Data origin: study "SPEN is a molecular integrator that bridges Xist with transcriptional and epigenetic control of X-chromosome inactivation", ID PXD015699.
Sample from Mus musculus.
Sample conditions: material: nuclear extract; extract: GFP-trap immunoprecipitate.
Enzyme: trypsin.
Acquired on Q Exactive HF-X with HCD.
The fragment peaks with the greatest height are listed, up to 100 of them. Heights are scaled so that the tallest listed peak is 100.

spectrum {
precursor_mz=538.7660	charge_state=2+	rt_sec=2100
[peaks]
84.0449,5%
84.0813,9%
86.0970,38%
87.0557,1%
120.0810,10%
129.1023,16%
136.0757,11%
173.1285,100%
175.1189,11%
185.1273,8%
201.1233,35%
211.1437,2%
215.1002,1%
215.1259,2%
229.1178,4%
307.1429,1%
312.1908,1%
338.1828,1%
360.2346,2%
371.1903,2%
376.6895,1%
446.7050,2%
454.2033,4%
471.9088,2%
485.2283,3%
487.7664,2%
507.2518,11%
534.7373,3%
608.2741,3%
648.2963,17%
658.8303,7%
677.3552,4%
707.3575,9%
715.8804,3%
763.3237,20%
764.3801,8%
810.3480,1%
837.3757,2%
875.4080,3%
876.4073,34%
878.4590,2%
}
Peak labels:
84.0449,immonium E-18
86.0970,immonium L/I
87.0557,immonium N
136.0757,immonium Y
173.1285,a2
185.1273,y1
201.1233,b2
229.1178,internal ID
371.1903,y3
485.2283,y4
648.2963,y5
763.3237,y6
876.4073,y7
Proposed peptide: TVIDYNGER(+10.01) - confident
Modified residues: a heavy SILAC label on R9; Molecular formula: C39[13C]6H71N9[15N]4O17; Precursor mass error: +0.1 ppm; Intensity explained: 69%; Cleavages seen: 6 of 8; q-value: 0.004; Protein: Protein disulfide-isomerase (P4hb, P09103); Position in protein: 455-463; Organism: Mus musculus; Precursor neutral mass: 1075.517 Da; Order not shown by the fragments: T1-V2, G7-E8